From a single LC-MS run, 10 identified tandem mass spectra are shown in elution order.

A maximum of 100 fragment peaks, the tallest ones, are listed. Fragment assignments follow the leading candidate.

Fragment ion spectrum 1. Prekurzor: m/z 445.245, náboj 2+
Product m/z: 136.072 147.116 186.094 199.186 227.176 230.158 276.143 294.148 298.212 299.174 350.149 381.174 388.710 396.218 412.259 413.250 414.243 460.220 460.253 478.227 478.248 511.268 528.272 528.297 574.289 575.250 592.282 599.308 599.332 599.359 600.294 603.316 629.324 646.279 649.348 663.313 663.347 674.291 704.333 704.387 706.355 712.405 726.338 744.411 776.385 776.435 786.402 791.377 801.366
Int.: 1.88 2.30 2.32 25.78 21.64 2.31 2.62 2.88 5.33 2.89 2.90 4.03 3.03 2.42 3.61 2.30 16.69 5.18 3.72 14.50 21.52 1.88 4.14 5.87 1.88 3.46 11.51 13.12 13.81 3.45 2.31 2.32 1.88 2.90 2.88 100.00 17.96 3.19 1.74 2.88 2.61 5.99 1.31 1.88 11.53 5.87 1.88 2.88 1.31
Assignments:
147.116,y1
199.186,a2
227.176,b2
294.148,y2
298.212,b3
299.174,int LAN
381.174,y3
388.710,y7^2+
396.218,int LANP
412.259,b4
413.250,p-CH4SO^2+
460.220,y4-H2O
478.227,y4
528.272,y5-CH4SO
575.250,y5-NH3
592.282,y5
599.308,y6-CH4SO
646.279,y6-NH3
663.313,y6
712.405,y7-CH4SO
726.338,b7-NH3
776.385,y7
Suggested sequence: LLANPSM[+15.9949]K
How sure: 99%
Cleavages seen: 7 of 7

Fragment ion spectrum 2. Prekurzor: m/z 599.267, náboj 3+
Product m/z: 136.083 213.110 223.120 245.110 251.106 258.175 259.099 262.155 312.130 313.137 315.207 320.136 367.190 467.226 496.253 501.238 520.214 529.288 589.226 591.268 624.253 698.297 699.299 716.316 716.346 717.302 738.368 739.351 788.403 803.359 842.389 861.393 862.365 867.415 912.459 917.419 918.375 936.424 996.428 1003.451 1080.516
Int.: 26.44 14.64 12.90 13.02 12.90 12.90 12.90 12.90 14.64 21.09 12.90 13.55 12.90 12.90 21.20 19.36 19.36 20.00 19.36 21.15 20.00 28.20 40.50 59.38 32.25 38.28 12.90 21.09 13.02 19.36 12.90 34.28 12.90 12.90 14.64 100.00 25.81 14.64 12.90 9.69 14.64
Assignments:
251.106,int SY
259.099,int EE
496.253,y4
501.238,b4
698.297,b6-H2O
699.299,b6-NH3
716.316,b6
803.359,y7
842.389,y8-H2O
861.393,b7-H2O
862.365,b7-NH3
917.419,y9
918.375,b8-H2O
936.424,b8
1080.516,b10
Suggested sequence: KNEEQSYGGSGYGYEK
How sure: 90%
Cleavages seen: 7 of 15

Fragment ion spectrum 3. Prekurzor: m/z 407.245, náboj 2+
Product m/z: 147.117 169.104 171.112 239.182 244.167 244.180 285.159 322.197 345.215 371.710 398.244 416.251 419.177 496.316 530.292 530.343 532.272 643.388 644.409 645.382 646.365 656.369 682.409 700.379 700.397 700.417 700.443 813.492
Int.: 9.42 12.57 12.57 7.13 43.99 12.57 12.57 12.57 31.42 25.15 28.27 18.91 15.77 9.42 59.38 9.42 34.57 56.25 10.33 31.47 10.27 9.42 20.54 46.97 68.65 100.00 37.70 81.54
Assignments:
147.117,y1
171.112,b2
244.167,y2
285.159,int GLN
322.197,y6^2+
345.215,y3
398.244,b4
416.251,y4
530.292,y5
643.388,y6
682.409,y7-H2O
700.397,y7
813.492,p
Suggested sequence: LGLNATPK
How sure: 99%
Cleavages seen: 7 of 7

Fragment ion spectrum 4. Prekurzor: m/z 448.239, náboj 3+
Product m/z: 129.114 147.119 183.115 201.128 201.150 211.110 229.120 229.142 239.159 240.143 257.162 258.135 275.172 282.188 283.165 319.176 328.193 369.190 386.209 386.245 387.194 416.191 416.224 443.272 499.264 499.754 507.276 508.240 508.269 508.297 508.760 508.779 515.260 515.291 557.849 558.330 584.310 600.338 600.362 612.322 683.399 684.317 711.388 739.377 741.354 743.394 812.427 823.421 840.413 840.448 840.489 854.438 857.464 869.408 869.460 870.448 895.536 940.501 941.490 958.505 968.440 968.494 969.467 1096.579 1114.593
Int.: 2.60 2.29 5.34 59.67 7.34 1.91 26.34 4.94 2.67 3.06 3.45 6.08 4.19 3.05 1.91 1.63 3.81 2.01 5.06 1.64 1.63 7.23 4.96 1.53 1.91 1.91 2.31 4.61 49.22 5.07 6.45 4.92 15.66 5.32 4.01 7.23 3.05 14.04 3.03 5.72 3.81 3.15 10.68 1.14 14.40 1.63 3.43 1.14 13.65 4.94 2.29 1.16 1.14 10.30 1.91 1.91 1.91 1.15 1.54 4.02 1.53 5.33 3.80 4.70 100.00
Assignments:
129.114,imm R
147.119,y1
201.128,a2
211.110,b2-H2O
229.120,b2
257.162,y2-H2O
275.172,y2
328.193,b3
369.190,int RDP
386.209,y3-H2O
387.194,y3-NH3
416.191,int GSRD
499.264,y9-H2O^2+
499.754,y9-NH3^2+
508.269,y9^2+
508.779,y9^2+ iso1
600.338,y5
743.394,b7
812.427,a8
823.421,b8-NH3
840.413,b8
854.438,y7-NH3
940.501,y8-H2O
941.490,y8-NH3
958.505,y8
1096.579,y10-H2O
1114.593,y10
Suggested sequence: DLVGSRDPVEQK
How sure: 99%
Cleavages seen: 7 of 11

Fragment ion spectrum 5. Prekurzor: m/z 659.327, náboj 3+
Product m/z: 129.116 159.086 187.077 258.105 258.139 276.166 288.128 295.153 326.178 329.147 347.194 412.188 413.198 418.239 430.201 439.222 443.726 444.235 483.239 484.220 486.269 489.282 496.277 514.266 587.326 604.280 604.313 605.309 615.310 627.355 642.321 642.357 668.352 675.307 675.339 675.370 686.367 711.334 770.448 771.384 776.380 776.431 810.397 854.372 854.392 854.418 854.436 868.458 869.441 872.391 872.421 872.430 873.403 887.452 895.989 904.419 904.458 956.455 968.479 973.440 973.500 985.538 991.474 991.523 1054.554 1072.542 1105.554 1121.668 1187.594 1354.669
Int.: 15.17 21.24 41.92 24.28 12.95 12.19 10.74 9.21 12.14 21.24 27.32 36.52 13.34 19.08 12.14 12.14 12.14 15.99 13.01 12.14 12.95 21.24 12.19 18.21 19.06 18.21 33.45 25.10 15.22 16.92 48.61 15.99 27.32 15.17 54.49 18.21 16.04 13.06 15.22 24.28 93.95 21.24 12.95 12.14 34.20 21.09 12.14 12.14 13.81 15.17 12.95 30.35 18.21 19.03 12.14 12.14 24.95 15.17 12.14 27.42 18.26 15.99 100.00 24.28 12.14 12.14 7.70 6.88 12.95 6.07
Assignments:
187.077,b2
258.105,b3
258.139,y2-H2O
276.166,y2
329.147,int AQE
347.194,y3
418.239,y4
430.201,int AQET
443.726,y9-H2O^2+
486.269,a6
489.282,y5
514.266,b6
604.280,y6
642.321,b7
675.339,y7
771.384,b8
776.380,y8
854.392,b9-H2O
872.421,b9
887.452,y9-NH3
904.419,y9
968.479,b10-NH3
973.440,y10-H2O
985.538,b10
991.474,y10
1054.554,b11-H2O
1072.542,b11
1187.594,y12-H2O
1354.669,b14-H2O
Suggested sequence: DAAGKAQETLSQTADAAAEK
How sure: 99%
Cleavages seen: 15 of 19

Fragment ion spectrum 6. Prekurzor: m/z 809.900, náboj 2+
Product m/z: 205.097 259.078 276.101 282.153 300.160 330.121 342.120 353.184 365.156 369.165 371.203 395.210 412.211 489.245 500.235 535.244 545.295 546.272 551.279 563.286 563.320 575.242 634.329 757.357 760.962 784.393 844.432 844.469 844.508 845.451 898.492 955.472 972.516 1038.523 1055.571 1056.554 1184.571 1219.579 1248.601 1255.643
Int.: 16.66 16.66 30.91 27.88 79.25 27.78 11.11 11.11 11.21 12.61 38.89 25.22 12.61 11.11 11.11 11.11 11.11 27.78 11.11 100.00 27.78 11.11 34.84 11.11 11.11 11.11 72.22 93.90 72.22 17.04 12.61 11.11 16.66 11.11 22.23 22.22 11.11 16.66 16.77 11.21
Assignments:
276.101,int M[+15.9949]Q
282.153,b3-H2O
300.160,b3
353.184,b4-H2O
371.203,b4
395.210,y3
500.235,b5
546.272,y5-NH3
563.286,y5
634.329,y6
844.469,y8
955.472,y9-NH3
972.516,y9
1038.523,b10-H2O
1055.571,y10-CH4SO
1248.601,y11
1255.643,y12-CH4SO
Suggested sequence: [+42.0106]-ASVAEM[+15.9949]QPLAPAGYR
How sure: 99%
Cleavages seen: 8 of 14

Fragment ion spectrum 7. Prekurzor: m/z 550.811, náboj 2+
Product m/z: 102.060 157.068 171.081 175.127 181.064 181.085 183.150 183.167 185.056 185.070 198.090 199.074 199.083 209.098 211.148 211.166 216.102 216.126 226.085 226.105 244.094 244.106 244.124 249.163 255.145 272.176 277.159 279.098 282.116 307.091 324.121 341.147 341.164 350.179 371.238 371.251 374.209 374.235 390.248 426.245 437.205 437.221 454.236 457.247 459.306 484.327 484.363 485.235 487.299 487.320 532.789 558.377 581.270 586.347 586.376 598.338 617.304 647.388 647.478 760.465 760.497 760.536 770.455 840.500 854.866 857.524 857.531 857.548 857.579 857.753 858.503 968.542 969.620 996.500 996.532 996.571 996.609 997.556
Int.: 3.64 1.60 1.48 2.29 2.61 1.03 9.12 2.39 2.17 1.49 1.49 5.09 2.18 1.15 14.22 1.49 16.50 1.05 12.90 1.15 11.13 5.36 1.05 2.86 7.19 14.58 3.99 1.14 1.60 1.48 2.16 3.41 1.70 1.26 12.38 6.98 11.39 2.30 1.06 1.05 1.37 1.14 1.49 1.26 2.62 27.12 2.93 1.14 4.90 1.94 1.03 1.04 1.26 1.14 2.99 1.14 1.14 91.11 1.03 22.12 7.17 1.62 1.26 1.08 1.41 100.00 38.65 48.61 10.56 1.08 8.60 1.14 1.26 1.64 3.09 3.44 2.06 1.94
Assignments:
175.127,y1
183.150,int PL-CO
211.148,int PL
216.102,a2
226.085,b2-H2O
244.094,b2
249.163,int LY-CO
255.145,y2-NH3
272.176,y2
277.159,int LY
324.121,b3-NH3
341.147,b3
371.238,y3
374.209,int PLY
437.205,b4-NH3
454.236,b4
484.327,y4
487.299,int PLYL
617.304,b5
647.388,y5
760.465,y6
840.500,y7-NH3
857.524,y7
968.542,y8-H2O
Suggested sequence: NEPLYLVPR
How sure: 99%
Cleavages seen: 7 of 8

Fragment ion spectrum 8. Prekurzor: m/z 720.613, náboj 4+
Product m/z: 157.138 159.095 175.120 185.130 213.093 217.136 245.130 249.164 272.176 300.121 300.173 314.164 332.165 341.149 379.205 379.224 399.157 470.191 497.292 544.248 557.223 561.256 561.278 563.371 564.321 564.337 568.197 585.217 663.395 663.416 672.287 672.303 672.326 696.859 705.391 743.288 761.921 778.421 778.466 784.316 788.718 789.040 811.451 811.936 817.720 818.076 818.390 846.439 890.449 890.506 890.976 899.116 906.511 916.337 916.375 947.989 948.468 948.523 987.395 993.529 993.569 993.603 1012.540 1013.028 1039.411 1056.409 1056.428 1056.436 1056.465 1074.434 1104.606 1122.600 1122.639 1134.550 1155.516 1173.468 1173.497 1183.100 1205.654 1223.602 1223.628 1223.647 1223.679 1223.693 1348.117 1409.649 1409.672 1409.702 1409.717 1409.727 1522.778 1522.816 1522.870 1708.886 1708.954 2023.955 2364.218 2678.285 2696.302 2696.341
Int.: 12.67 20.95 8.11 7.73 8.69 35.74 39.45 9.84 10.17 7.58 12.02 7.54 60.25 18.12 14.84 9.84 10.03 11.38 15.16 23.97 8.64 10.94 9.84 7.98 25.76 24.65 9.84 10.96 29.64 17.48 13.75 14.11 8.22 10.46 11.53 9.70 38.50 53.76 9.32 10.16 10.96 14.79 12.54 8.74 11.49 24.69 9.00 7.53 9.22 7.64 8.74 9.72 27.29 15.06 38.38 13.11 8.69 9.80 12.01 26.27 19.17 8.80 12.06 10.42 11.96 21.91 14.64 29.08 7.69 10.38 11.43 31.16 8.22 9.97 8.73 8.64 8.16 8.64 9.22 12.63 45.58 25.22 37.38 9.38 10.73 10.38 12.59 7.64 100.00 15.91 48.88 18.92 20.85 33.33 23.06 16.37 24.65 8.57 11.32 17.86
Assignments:
157.138,a2
175.120,y1
185.130,b2
300.121,int SPD
332.165,int PFS
341.149,int PDQ
379.205,y3
470.191,int PDQE
497.292,y9^2+
544.248,int PFSPD
564.321,y5
585.217,int PDQED
663.395,y6
672.303,int PFSPDQ
696.859,y12-NH3^2+
761.921,y13^2+
778.421,y7
788.718,y21^3+
789.040,y21^3+ iso1
811.451,y14^2+
817.720,y22^3+
846.439,y15-NH3^2+
890.449,y16^2+
899.116,y24^3+
906.511,y8
947.989,y17^2+
993.529,y9
1012.540,y18^2+
1013.028,y18^2+ iso1
1104.606,y10-H2O
1122.600,y10
1205.654,y11-H2O
1223.647,y11
1348.117,y24^2+
1409.717,y12
1522.816,y13
1708.886,y15
2023.955,y18
2364.218,y21
2678.285,y24-NH3
Suggested sequence: LAPFSPDQEDASVLWTESKDVGKGFR
How sure: 99%
Cleavages seen: 19 of 25

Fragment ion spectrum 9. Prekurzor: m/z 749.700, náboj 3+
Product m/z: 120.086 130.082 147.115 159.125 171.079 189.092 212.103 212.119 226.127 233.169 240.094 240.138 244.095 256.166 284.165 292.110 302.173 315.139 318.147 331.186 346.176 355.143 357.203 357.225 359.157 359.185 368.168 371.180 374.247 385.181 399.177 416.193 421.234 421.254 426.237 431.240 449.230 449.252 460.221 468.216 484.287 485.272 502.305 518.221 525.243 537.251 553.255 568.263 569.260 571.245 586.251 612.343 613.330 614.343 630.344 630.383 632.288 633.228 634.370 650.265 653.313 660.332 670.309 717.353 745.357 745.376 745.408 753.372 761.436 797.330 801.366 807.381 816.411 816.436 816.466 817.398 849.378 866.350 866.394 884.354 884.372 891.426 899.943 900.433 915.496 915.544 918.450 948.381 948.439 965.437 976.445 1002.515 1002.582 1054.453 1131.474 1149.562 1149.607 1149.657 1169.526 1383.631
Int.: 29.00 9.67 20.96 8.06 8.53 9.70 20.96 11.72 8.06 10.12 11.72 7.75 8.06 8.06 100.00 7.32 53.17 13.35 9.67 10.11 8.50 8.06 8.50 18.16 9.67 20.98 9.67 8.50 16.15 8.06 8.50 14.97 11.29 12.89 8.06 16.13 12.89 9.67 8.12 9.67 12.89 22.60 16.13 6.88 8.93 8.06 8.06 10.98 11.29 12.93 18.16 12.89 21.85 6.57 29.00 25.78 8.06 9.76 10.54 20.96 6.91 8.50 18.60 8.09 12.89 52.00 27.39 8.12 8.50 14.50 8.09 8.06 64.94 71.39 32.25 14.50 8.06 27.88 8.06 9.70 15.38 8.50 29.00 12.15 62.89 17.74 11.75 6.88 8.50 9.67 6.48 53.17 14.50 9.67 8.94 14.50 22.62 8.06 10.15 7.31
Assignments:
130.082,y1-NH3
147.115,y1
171.079,b2-H2O
189.092,b2
212.103,int PN
244.095,int DQ
284.165,b3-H2O
302.173,b3
357.203,y3-NH3
374.247,y3
385.181,int QQQ
416.193,int PNFG
431.240,b4-H2O
449.230,b4
449.252,y8-H2O^2+
484.287,y4-H2O
485.272,y4-NH3
502.305,y4
613.330,y5-NH3
614.343,y5-NH3 iso1
630.344,y5
650.265,int PNFGSM[+15.9949]
660.332,b6
745.376,y6
807.381,b7
816.411,y7
891.426,y16-NH3^2+
899.943,y16^2+
900.433,y16^2+ iso1
915.496,y8
1002.515,y9
1149.607,y10
1383.631,y12
Suggested sequence: STLFPNFGSM[+15.9949]FSVADQQQVK
How sure: 99%
Cleavages seen: 15 of 19

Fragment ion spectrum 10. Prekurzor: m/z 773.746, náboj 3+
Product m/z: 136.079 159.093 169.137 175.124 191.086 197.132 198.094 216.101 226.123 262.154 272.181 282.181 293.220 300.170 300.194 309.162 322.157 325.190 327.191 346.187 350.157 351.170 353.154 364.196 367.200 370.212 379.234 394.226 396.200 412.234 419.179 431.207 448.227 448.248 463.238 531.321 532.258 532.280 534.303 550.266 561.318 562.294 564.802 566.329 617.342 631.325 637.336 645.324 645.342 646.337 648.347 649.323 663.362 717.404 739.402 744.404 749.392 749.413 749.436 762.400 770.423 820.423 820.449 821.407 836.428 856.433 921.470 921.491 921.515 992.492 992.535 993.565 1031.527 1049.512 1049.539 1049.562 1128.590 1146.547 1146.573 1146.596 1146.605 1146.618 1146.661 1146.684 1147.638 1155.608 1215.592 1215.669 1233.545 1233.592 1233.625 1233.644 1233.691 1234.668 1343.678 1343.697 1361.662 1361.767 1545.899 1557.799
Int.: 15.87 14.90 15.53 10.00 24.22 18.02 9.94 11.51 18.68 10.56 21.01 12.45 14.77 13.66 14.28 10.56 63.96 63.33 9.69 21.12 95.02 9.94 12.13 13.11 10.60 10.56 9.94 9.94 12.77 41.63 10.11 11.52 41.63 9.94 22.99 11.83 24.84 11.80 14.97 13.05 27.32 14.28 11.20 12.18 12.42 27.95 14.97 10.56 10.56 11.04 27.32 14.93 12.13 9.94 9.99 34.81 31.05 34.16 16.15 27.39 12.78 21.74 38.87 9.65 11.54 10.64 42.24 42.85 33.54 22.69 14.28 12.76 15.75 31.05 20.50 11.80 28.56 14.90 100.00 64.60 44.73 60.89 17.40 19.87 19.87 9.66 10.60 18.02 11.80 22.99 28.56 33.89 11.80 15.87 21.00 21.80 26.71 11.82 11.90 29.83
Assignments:
136.079,a1
159.093,imm W
175.124,y1
216.101,y3-NH3^2+
226.123,int PGA
262.154,y2
282.181,int IVS-H2O
300.194,int IVS
322.157,a2
325.190,int PVQ
350.157,b2
431.207,y3-NH3
448.227,y3
463.238,b3
534.303,a4
561.318,y4
562.294,b4
564.802,y11-H2O^2+
631.325,b5-H2O
648.347,y5
649.323,b5
744.404,b6-H2O
749.392,y6
762.400,b6
770.423,y15-H2O^2+
820.423,y7
921.470,y8
992.535,y9
1031.527,y10-H2O
1049.539,y10
1128.590,y11-H2O
1146.596,y11
1155.608,b10-H2O
1215.592,y12-H2O
1233.625,y12
1343.678,y13-H2O
1361.662,y13
1557.799,y15
Suggested sequence: YWIVSLPVQSPGATATSLWSR
How sure: 99%
Cleavages seen: 18 of 20

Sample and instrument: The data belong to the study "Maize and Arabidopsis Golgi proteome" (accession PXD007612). The study's record names Arabidopsis thaliana and Zea mays. Digestion of the proteins employed trypsin. Instrument: TripleTOF 5600.